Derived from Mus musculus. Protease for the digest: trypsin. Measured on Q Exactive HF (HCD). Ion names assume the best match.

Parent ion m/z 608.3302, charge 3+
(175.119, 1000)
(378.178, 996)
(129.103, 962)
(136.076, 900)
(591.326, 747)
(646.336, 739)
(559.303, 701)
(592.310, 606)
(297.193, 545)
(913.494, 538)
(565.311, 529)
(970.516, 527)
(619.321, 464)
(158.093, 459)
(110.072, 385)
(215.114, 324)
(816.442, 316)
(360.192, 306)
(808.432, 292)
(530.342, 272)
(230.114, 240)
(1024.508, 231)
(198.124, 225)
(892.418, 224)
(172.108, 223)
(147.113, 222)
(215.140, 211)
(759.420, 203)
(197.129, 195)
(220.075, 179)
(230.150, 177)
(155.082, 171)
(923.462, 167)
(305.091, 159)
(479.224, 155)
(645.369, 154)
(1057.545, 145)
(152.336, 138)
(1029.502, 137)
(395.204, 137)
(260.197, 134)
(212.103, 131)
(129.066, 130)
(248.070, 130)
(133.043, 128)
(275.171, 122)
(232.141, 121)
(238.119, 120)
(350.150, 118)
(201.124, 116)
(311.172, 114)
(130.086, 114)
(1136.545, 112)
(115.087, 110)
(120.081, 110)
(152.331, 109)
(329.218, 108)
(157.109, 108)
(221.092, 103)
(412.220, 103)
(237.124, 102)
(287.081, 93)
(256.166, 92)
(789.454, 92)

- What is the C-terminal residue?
  That is arginine (R).

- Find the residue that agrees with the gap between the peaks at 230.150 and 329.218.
  The step is 99.068; valine (V) has residue mass 99.068 and matches it.

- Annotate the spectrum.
  136.08 imm Y, 157.11 y(1)-18, 158.09 y(1)-17, 175.12 y(1), 230.15 b(2), 329.22 b(3), 530.34 y(4), 645.37 y(5), 808.43 y(6), 923.46 y(7), 1024.51 y(8)

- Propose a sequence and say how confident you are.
  1. TKVTQLQTDYDNLKR [0.99]
Further peaks fit a co-eluting peptide: C[Carbamidomethyl]SGPGLSPGMVR, 2+, precursor 609.29. Ions: 248.07 b(2), 305.09 b(3), 559.30 y(5), 646.34 y(6), 759.42 y(7), 816.44 y(8), 913.49 y(9), 970.52 y(10), 1057.55 y(11)